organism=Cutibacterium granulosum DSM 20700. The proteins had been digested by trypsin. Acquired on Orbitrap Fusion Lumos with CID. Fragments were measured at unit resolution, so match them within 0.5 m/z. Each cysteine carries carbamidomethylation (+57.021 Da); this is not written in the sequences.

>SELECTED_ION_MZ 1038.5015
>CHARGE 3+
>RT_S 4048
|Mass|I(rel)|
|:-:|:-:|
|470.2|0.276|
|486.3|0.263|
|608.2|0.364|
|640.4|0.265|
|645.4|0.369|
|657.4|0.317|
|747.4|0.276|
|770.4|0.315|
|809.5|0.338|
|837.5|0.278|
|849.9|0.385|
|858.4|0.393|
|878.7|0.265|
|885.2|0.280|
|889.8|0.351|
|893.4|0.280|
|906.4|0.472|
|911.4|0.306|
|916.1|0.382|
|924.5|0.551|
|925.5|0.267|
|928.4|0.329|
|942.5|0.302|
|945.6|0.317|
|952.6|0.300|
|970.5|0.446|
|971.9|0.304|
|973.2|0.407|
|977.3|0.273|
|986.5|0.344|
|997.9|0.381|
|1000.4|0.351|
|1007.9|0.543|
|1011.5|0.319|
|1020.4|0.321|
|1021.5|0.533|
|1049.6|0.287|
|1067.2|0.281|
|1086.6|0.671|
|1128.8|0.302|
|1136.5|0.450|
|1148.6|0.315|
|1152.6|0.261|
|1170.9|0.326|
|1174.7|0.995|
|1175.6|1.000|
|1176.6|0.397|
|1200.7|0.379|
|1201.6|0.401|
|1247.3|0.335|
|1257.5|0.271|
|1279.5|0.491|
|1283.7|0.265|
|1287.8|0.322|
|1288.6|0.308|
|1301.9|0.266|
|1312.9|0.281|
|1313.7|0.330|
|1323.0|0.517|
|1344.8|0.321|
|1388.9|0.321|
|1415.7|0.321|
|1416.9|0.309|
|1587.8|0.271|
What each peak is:
| m/z | ion |
|---|---|
| 608.2 | y6 |
| 970.5 | y10 |
| 1174.7 | y12 +GF |
| 1287.8 | y13 +I |
| 1415.7 | y14 +Q |
| 1587.8 | y16 +GD |
| 916.1 | y18(2+) +KD |
| 1128.8 | y23(2+) |
| 1279.5 | y26(2+) +ADD |
| 1323.0 | y27(2+) +S |
| 470.2 | b4 |
| 858.4 | b8 |
| 1000.4 | b10 +AA |
| 1283.7 | b13 +GLI |
| 849.9 | b17(2+) |
| 1152.6 | b12-H2O |
| 1288.6 | y13 M+1 |
| 1416.9 | y14 M+1 |
Rank 1: [-17.0265]-QKVMSADDAAGLIKDGDQIGFGGFTGSGYPK
Probability correct: 90%
Modifications: cyclisation to pyroglutamate on the N-terminus
Theoretical neutral mass: 3112.4812 Da
Explained intensity: 30%
Bond coverage: 11 of 30
Measured neutral mass: 3112.483 Da